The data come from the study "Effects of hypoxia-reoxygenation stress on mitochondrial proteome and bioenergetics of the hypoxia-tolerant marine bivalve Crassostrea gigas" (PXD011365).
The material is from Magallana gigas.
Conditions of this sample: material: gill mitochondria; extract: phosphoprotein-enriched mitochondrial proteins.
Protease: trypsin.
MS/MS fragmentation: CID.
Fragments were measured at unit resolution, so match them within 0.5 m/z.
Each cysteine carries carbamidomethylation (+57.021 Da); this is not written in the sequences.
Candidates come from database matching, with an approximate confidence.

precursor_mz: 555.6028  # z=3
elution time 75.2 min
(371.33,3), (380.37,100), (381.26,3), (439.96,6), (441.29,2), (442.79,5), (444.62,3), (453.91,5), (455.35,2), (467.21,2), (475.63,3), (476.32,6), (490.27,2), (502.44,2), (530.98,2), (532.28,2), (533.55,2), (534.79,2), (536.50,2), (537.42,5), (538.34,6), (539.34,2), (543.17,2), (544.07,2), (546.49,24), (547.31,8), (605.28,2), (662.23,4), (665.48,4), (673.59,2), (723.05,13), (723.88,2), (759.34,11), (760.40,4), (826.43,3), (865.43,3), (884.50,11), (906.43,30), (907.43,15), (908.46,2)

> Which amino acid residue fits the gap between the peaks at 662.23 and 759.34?
The distance between the peaks is 97.11, which fits the residue mass of proline (P), 97.05.

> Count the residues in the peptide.
15 residues in total.

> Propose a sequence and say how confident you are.
GYDMKPTIPGDSLDR
Estimated probability: 99%
Not ruled out: nothing close

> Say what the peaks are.
y7(2+) (380.37) | b8(2+) (453.91) | b9(2+) (502.44) | y6 (662.23) | y12(2+) (665.48) | y13(2+) (723.05) | y7 (759.34) | y7 M+1 (760.40) | b8 (906.43) | b8 M+1 (907.43)

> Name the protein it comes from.
28S ribosomal protein S30, mitochondrial (CGI_10026988, K1QT41), residues 500 to 514.

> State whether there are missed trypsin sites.
No missed sites.

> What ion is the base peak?
The ion y7(2+) accounts for m/z 380.37: the last 7 residues (PGDSLDR), charge 2+.